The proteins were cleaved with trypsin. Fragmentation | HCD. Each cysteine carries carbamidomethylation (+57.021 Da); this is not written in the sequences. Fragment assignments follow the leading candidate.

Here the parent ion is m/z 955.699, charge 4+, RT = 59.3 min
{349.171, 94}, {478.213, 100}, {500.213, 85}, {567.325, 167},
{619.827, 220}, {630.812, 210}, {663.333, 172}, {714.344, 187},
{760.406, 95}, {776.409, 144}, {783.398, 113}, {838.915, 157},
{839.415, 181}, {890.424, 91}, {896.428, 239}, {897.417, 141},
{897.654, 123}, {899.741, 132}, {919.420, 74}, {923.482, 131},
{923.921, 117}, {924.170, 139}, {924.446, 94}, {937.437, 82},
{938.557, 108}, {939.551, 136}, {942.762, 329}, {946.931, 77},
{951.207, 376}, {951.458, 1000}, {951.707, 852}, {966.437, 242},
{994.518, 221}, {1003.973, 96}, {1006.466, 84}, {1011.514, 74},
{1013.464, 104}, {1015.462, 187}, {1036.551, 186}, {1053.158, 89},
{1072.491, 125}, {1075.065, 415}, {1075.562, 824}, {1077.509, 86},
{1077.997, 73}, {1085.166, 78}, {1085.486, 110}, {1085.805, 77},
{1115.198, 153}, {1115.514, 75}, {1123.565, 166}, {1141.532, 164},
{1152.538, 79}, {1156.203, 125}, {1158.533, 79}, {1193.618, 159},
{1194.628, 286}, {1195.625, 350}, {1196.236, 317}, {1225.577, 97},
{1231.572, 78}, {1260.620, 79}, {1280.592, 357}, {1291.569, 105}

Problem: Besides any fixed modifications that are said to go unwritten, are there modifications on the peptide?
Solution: Yes, report deamidation on N16.

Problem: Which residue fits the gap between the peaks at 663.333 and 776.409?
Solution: The gap is 113.076, which matches leucine or isoleucine (L/I), residue mass 113.084.

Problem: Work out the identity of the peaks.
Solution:
951.458 → precursor-H2O^4 isotope
951.707 → precursor-H2O^4 2nd isotope
951.207 → precursor-H2O^4
1280.592 → b(22)^2
942.762 → b(24)^3
966.437 → b(25)^3
896.428 → b(16)^2
994.518 → y(9)
619.827 → b(11)^2
630.812 → y(11)^2
1015.462 → b(26)^3
839.415 → b(15)^2 isotope
663.333 → y(6)
567.325 → b(5)
1123.565 → y(10)
1141.532 → b(20)^2
838.915 → b(15)^2
776.409 → y(7)
899.741 → b(23)^3
923.482 → y(8)
1072.491 → y(18)^2
783.398 → b(7)
1291.569 → y(22)^2
478.213 → y(4)
1003.973 → b(18)^2
349.171 → y(3)
1053.158 → b(27)^3
1077.509 → b(19)^2
1006.466 → y(17)-NH3^2
1260.620 → y(11)
1085.166 → y(28)^3

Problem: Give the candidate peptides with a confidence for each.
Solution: VVRPDSELGERPPEDN[Deamidated]QSFQYDHEAFLGKEDSK
Match confidence: 90%
Other possibilities: VVRPDSELGERPPEDNQ[Deamidated]SFQYDHEAFLGKEDSK (10%)
Same sequence; the site is what is uncertain.

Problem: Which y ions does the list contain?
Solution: y3, y4, y6, y7, y8, y9, y10, y11, y18, y22 and y28.

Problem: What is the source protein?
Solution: Reticulocalbin-1 (RCN1, Q15293), residues 38 to 70.